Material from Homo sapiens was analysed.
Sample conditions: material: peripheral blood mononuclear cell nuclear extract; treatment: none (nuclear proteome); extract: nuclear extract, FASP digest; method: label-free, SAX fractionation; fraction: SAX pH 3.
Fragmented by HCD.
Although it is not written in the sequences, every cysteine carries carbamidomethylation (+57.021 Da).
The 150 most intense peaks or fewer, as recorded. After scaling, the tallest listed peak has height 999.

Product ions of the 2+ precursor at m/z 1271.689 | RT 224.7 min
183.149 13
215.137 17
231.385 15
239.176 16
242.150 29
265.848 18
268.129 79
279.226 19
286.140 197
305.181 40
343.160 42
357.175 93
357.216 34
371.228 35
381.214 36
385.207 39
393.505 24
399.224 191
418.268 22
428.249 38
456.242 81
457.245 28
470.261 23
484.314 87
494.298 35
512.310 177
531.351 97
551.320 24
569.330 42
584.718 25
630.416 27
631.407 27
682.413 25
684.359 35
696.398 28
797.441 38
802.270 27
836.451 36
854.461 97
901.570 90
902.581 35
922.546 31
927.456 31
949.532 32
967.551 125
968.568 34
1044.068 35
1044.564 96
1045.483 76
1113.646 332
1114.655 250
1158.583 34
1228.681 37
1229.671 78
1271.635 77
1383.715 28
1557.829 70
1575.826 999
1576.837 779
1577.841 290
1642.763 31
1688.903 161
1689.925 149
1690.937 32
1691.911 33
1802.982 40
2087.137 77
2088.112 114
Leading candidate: GLDVAPSTLLPSYDPDTGLVLLTGK
Est. probability: 99%
Modifications: none
Protein match: Coronin-7 (CORO7, P57737)
Organism: Homo sapiens
Stretches of unproven order: G1-D3, P6-L9, P11-Y13, P15-D16, T17-L19, T23-K25
Peaks accounted for:
305.181 y3
418.268 y4
531.351 y5
630.416 y6
901.570 y9
1113.646 y11
1228.681 y12
1575.826 y15
1688.903 y16
2087.137 y20
1044.068 y20++
286.140 b3
385.207 b4
456.242 b5
854.461 b9
967.551 b10
1557.829 y15-H2O
268.129 b3-H2O
836.451 b9-H2O
949.532 b10-H2O
357.216 a4
428.249 a5
215.137 int(TL)
357.175 int(APST)
371.228 int(TGLV)
399.224 int(LDVA)
512.310 int(PSTLL)
457.245 b5 M+1
902.581 y9 M+1
1114.655 y11 M+1
1576.837 y15 M+1
1577.841 y15 M+2